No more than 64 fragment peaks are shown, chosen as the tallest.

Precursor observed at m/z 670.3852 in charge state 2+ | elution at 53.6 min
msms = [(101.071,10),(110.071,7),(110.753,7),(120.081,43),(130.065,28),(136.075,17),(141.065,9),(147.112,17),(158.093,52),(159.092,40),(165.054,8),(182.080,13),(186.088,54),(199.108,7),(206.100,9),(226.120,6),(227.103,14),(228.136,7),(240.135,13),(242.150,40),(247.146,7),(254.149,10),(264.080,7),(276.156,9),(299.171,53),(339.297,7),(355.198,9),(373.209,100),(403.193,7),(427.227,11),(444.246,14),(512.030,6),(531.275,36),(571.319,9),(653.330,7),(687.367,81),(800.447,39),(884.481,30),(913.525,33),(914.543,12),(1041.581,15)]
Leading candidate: NALQLIGVSAPEK (confidence 0.99)
Mods: none | Calculated monoisotopic mass: 1338.7507 Da | Bond coverage: 10 of 12 | Source protein: Arginine--tRNA ligase (argS, A0AAP7N7A6) | Position in protein: 543-555 | Taxon: Bacillus amyloliquefaciens | Neutral mass: 1338.756 Da | Cleavage: one end was not made by the enzyme | Order not fixed by the main ion series: N1-A2, G7-V8
Identified fragments: 147.112 = y1 | 276.156 = y2 | 373.209 = y3 | 444.246 = y4 | 531.275 = y5 | 687.367 = y7 | 800.447 = y8 | 913.525 = y9 | 1041.581 = y10 | 186.088 = b2 | 299.171 = b3 | 427.227 = b4 | 355.198 = y3-H2O | 158.093 = a2 | 199.108 = int. PE-CO | 227.103 = int. PE | 242.150 = int. LQ | 101.071 = immonium Q

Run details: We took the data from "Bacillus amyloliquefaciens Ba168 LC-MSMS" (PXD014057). The sample under study is from Bacillus amyloliquefaciens. Experimental condition: strain: Ba168 (CGMCC 6462); material: culture supernatant proteins; medium: inorganic nitrogen medium (glucose, ammonium sulfate); time: 72 h; extract: ammonium sulfate precipitate, tryptic digest. Digestion of the proteins employed trypsin. Acquisition instrument: Q Exactive.